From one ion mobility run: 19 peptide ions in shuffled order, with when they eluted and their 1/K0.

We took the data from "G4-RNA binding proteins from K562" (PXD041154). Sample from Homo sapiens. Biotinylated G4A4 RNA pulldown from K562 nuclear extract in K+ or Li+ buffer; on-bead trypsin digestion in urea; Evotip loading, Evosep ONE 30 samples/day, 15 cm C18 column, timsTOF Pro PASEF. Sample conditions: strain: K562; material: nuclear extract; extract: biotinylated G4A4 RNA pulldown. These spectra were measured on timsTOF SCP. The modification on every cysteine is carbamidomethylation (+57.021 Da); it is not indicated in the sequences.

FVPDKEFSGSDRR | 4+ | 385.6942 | 14.0 min | 0.716
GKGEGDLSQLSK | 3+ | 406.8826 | 13.3 min | 0.698
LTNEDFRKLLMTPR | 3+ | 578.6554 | 29.3 min | 0.851
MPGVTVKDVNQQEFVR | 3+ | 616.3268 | 22.6 min | 0.884
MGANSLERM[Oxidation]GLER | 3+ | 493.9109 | 16.3 min | 0.801
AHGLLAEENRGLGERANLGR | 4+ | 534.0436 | 16.8 min | 0.840
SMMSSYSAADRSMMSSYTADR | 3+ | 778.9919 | 25.8 min | 0.904
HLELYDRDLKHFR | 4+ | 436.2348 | 18.0 min | 0.753
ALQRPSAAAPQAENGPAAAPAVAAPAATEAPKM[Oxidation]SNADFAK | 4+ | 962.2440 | 19.0 min | 1.133
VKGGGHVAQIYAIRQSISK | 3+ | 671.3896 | 18.0 min | 0.932
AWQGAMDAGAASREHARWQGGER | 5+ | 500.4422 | 17.4 min | 0.825
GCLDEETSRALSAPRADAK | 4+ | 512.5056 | 17.5 min | 0.836
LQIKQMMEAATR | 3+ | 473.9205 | 25.8 min | 0.774
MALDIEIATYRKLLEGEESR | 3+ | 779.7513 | 37.9 min | 0.986
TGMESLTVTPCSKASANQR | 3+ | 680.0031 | 17.4 min | 0.887
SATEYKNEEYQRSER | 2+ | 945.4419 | 9.4 min | 1.052
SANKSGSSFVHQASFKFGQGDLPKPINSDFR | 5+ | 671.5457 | 25.7 min | 0.954
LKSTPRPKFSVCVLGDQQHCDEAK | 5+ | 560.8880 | 17.0 min | 0.906
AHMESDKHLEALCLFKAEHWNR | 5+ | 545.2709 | 24.1 min | 0.839